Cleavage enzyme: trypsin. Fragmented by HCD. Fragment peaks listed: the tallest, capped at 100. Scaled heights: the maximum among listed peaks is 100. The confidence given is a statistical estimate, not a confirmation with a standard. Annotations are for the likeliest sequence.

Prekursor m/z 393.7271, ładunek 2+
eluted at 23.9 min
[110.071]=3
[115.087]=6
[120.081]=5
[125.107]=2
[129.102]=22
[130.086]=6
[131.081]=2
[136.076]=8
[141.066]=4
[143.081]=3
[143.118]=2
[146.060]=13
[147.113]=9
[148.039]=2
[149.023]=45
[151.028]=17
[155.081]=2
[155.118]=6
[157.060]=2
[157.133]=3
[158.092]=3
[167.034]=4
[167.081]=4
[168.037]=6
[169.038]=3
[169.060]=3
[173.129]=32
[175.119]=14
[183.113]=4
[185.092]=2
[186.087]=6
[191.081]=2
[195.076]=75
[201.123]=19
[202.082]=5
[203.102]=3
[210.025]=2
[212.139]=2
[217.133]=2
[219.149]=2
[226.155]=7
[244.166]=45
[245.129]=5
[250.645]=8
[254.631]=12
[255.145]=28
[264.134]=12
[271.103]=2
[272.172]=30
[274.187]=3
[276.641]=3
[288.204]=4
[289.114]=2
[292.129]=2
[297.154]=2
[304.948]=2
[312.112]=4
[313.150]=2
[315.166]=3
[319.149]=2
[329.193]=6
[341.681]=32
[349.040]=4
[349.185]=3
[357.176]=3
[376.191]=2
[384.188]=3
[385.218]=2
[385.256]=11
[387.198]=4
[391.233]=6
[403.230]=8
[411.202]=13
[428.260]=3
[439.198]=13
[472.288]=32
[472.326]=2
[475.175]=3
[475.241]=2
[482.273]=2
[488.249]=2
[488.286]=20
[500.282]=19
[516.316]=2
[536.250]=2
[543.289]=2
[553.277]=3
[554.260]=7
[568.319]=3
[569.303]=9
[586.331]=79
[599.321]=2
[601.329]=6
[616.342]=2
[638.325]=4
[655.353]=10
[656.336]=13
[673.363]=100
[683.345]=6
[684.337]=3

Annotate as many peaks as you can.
[(673.363, "y6"), (586.331, "y5"), (173.129, "a2"), (472.288, "y4"), (201.123, "b2"), (175.119, "y1"), (656.336, "y6-NH3"), (385.256, "y3"), (655.353, "y6-H2O"), (569.303, "y5-NH3"), (288.204, "y2"), (183.113, "b2-H2O"), (158.092, "y1-NH3"), (315.166, "b3"), (384.188, "b4-H2O"), (568.319, "y5-H2O"), (271.103, "internal SNS-H2O"), (297.154, "b3-H2O"), (289.114, "internal SNS"), (385.218, "p-NH3^2")]

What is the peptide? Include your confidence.
LSNSPLR, 99%

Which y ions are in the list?
y1, y2, y3, y4, y5 and y6.